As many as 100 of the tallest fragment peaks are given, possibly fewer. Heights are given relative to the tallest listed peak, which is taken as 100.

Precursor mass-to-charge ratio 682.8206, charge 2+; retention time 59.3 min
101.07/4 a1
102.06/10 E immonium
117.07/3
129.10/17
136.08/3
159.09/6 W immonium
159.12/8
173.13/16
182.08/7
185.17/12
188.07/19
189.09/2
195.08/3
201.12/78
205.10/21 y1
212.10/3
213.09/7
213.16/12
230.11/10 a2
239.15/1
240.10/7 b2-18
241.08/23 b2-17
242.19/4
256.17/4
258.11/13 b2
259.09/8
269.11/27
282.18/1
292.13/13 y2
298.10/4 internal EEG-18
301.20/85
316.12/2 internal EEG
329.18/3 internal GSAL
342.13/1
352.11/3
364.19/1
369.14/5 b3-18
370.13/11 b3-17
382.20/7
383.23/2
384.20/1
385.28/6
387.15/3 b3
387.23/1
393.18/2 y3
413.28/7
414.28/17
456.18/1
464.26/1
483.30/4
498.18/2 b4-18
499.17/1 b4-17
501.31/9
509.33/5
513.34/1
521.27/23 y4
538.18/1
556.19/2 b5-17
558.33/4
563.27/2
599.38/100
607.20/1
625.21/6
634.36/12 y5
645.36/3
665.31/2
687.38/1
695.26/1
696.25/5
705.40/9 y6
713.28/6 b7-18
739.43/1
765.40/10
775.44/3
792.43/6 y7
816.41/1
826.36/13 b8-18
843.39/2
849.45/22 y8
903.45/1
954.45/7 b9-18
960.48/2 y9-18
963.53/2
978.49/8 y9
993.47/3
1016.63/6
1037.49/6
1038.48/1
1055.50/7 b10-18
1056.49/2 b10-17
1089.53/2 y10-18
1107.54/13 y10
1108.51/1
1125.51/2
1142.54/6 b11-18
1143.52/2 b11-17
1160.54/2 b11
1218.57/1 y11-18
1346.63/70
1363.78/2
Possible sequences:
1. QEEEGSALKTSW [99%]
Modified residues: none
Calculated monoisotopic mass: 1363.6256 Da
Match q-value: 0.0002

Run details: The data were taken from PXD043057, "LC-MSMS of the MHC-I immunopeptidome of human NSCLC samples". The sample is from Homo sapiens. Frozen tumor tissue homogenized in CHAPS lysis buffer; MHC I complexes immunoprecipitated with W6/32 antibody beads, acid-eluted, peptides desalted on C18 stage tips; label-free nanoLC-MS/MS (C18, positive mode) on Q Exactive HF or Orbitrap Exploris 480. Conditions of this sample: material: lung tumor tissue; clinical group: non-small cell lung carcinoma; extract: MHC class I immunoprecipitation (W6/32), eluted peptides. Enzyme: none (no digestion step).